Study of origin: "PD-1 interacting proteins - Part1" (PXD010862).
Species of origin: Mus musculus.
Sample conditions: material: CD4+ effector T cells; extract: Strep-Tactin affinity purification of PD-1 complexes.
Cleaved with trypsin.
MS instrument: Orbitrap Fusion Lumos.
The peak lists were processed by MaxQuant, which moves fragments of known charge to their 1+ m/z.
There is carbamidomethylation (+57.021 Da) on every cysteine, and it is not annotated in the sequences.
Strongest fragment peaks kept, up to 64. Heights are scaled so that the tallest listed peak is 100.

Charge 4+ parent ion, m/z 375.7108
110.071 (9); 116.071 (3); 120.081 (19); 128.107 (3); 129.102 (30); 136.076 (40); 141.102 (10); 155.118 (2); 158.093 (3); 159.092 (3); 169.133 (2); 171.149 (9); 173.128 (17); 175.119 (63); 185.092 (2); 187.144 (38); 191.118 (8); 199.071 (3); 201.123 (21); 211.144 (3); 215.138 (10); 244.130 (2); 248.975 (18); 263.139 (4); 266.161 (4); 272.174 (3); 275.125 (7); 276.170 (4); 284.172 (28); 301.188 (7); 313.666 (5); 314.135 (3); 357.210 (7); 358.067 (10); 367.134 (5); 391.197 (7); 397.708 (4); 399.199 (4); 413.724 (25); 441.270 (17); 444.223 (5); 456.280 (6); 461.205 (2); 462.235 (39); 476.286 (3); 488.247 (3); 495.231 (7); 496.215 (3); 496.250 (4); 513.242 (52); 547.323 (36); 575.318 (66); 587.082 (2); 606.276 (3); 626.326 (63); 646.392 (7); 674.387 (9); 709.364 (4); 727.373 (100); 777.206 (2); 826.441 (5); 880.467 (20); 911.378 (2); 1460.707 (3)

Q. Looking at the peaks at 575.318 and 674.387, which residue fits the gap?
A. The difference is 99.069, which corresponds to valine (V), residue mass 99.068.

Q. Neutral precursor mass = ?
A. The expression (m/z − 1.00728) × 4 evaluates to 1498.814 Da.

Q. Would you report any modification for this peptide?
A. No modifications to list.

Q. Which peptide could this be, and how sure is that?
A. AFKDIVVTINDHK [confident]

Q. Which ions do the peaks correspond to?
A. {"y2": 284.172, "y3": 399.199, "y4": 513.242, "y5": 626.326, "y5 2+": 313.666, "y6": 727.373, "y7": 826.441, "y7 2+": 413.724, "b4": 462.235, "b5": 575.318, "b6": 674.387, "y1-H2O": 129.102, "y2-H2O": 266.161, "y4-H2O": 495.231, "y4-NH3": 496.215, "y6-H2O": 709.364, "b4-H2O": 444.223, "a2": 191.118, "a5": 547.323, "a6": 646.392, "internal VT-CO": 173.128, "internal TI-CO": 187.144, "internal VT": 201.123, "internal TI": 215.138, "internal KD": 244.130, "internal FK": 276.170, "internal KDI": 357.210, "internal NDH": 367.134, "internal FKD": 391.197, "internal KDIV": 456.280, "imm(H)": 110.071, "imm(F)": 120.081}

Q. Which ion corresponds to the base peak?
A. The peak at m/z 727.373 belongs to y6, i.e. the last 6 residues (TINDHK), charge 1+.

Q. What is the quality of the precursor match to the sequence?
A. The theoretical value, m/z 375.7109, yields a relative error of -0.2 ppm.

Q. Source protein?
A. Receptor-type tyrosine-protein phosphatase C (Ptprc, P06800), residues 764 to 776 (not unique: other genes encoding it, 1).

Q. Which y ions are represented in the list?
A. y2, y3, y4, y5, y6 and y7.